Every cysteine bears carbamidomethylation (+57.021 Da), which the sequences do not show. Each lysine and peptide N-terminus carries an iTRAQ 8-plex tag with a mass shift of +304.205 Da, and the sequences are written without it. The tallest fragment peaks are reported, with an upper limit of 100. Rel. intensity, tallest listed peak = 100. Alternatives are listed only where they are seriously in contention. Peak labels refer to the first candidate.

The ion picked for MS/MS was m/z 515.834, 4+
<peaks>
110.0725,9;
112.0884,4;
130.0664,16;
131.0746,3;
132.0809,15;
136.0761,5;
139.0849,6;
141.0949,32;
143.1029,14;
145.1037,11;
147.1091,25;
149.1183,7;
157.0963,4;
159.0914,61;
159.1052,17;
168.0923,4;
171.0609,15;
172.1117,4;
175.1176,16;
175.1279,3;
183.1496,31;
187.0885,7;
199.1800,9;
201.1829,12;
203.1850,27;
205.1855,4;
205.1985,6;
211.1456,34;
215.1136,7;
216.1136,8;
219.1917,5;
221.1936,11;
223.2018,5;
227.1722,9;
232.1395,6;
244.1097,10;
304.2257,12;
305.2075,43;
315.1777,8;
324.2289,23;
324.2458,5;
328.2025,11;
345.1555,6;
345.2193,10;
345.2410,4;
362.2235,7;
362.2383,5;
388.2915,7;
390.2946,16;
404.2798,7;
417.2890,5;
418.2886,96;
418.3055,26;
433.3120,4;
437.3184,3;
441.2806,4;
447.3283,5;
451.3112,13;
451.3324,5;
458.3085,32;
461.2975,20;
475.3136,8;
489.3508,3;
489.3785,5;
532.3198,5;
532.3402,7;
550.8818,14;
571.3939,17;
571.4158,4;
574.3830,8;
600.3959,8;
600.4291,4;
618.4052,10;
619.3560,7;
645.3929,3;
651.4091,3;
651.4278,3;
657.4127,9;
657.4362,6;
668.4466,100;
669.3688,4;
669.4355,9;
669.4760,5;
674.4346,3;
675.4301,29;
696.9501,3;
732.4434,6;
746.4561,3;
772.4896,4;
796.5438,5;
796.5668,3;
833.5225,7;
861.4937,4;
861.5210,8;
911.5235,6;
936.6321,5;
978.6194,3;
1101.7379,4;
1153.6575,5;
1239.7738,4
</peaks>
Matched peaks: 668.4466 y6; 418.2886 b1; 159.0914 W immonium; 458.3085 y4; 675.4301 b4; 324.2289 int(PII); 571.3939 y5; 175.1176 y1; 390.2946 a1; 550.8818 y7(2+); 328.2025 y3-17; 618.4052 b3; 345.2193 y3; 657.4127 b4-18; 861.5210 b5; 600.3959 b3-18; 215.1136 y2-17; 833.5225 a5; 345.1555 int(TGW); 232.1395 y2; 489.3785 a2; 441.2806 y4-17; 112.0884 R-17 immonium; 772.4896 y11(2+); 651.4278 y6-17; 696.9501 b7(2+)
What it could be:
1) LVTGWVKPIIIGR, probability 99%
Chemical formula: C84[13C]14H166N24[15N]2O21; Explained intensity: 43%; Bond coverage: 12 of 12; Source protein: Isocitrate dehydrogenase [NADP] cytoplasmic (Idh1, O88844); Measured neutral mass: 2059.307 Da

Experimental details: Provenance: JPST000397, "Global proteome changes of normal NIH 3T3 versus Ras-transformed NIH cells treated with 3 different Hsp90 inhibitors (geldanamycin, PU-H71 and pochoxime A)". The specimen is from Mus musculus. Sample details: material: cultured fibroblast cells; time: 24 h treatment; medium: DMEM with 10% fetal bovine serum; mixed in run: normal NIH-3T3 and Ras-transformed NIH-3T3 cells treated with vehicle (DMSO), geldanamycin, PU-H71 or pochoxime A. Protein digestion was performed with trypsin. The mass spectrometer used for acquisition was TripleTOF 5600.